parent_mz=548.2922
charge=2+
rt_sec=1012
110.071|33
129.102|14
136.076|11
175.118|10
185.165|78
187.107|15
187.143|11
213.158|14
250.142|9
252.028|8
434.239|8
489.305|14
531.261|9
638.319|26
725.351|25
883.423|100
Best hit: LVGTSGFTSAR [0.99]
Backbone bonds with an ion: 5 of 10
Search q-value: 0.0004
Protein: Probable glucan endo-1,3-beta-glucosidase eglC (eglC, Q4WG16)
Protein positions: 50-60
Observed mass: 1094.570 Da
Peptide ends: one end was not made by the enzyme
Peak annotations:
175.118,y1
434.239,y4
638.319,y6
725.351,y7
883.423,y9
213.158,b2
185.165,a2

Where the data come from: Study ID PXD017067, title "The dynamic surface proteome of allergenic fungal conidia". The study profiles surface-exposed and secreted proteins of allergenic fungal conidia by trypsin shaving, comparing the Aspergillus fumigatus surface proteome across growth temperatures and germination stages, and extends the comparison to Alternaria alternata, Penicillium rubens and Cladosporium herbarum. Proteins were cut into peptides with trypsin. Acquisition was done on Q Exactive.